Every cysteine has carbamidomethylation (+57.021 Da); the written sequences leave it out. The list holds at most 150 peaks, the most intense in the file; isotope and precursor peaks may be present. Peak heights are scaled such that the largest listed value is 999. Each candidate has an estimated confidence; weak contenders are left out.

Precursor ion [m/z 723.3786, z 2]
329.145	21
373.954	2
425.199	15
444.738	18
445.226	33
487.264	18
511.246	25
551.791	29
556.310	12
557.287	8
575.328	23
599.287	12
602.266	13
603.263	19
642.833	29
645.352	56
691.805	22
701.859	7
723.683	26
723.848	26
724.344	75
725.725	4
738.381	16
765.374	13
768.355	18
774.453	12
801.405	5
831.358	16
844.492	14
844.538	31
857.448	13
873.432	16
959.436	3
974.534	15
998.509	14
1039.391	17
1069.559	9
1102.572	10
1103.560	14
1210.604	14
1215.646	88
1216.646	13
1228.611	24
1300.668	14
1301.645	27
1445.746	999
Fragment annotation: y_6 645.352; y_8 844.492; y_9^2 487.264; y_10 1102.572; y_10^2 551.791; y_11 1215.646; b_5 602.266; b_7 801.405; b_11 1228.611; y_5-H2O 556.310; y_5-NH3 557.287; b_11-H2O 1210.604; prec 1445.746; y_11+i 1216.646
Interpretation: TELEEAKAQEVAK
Estimated confidence: 0.99
Lower-ranked matches: none close
Calculated mass: 1444.7409 Da
Bonds covered: 6 of 12
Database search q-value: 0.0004

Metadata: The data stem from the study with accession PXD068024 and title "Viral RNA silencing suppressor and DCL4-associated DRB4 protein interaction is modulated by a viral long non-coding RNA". Species of origin: Nicotiana benthamiana. The sample: material: leaf; treatment: TurboID-EYFP-p14 (bait); extract: streptavidin enrichment of biotinylated proteins; dose: 200 µM biotin; time: 40 h post-infiltration plus 6 h biotin; method: timsTOF Pro 2, DDA. Digest: trypsin.